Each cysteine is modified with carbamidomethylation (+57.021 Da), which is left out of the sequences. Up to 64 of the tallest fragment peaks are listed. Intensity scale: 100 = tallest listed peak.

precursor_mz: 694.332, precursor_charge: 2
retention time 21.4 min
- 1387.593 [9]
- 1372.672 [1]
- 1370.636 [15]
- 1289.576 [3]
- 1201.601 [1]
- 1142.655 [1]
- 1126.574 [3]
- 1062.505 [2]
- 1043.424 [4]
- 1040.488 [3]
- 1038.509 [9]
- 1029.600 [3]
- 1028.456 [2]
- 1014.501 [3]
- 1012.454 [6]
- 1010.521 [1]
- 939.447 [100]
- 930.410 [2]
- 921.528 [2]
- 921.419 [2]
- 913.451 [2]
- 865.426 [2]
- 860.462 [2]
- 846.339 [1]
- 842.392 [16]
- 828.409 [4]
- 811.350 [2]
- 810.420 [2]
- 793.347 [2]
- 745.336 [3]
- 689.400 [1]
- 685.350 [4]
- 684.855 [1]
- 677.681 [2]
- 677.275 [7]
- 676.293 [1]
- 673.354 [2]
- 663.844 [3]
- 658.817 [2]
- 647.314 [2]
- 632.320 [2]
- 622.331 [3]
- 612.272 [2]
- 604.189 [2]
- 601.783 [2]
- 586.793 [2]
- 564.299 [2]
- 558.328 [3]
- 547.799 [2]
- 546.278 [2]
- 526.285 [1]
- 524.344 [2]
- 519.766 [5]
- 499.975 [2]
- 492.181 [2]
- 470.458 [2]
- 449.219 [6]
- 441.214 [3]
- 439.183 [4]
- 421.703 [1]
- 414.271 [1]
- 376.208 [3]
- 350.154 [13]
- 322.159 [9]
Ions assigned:
- 322.159: a2
- 350.154: b2
- 421.703: y7^2+
- 439.183: internal-PPED
- 449.219: b3
- 519.766: y9^2+
- 546.278: b4
- 745.336: y6
- 842.392: y7
- 921.419: y8-H2O
- 939.447: y8
- 1038.509: y9
- 1201.601: y10
Possible peptides:
- WYVPPPEDQEK | 0.90
Share of listed intensity explained: 56% | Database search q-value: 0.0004 | Organism: Phytophthora nicotianae

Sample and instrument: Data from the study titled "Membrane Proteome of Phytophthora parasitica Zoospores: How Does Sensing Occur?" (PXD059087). Origin (species): Phytophthora nicotianae. Protease used: trypsin. The spectra were recorded on timsTOF Pro.